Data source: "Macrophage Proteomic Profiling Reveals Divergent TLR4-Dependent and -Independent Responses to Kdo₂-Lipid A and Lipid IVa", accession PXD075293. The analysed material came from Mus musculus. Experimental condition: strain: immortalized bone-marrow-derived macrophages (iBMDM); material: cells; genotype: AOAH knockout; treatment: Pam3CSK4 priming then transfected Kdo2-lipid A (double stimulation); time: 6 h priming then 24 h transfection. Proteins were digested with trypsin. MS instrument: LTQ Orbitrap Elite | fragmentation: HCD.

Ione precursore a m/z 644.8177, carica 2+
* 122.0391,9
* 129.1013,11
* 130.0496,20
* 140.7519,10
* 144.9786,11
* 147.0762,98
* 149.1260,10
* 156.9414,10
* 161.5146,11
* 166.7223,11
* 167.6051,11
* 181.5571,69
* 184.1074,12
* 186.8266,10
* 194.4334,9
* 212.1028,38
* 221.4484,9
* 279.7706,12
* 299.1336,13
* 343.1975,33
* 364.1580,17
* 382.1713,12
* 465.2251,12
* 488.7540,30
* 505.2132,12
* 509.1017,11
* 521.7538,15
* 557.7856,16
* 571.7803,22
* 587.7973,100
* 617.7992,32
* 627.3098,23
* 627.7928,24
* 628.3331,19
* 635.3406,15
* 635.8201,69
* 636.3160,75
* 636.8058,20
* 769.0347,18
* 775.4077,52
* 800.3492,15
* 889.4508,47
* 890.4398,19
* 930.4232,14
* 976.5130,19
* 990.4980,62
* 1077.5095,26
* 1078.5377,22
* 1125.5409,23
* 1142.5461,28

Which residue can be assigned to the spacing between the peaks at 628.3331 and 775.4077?
Observed 147.0746, residue mass 147.0684, matched to phenylalanine (F).

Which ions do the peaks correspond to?
147.0762	y1 +Q
343.1975	y3 +PV
628.3331	y5 +RE
775.4077	y6 +F
889.4508	y7 +N
990.4980	y8 +T
587.7973	y10²⁺ +PS
212.1028	b2 +NP
299.1336	b3 +S
1142.5461	b10
571.7803	b10²⁺
130.0496	y1-NH3
382.1713	b4-H2O
1125.5409	b10-NH3
184.1074	a2
635.8201	precursor-H2O²⁺
636.3160	precursor-H2O²⁺ 13C

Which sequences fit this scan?
- NPSTNFREPVQ, probability 99%

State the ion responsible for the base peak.
That peak, m/z 587.7973, is y10²⁺: the last 10 residues (PSTNFREPVQ), charge 2+.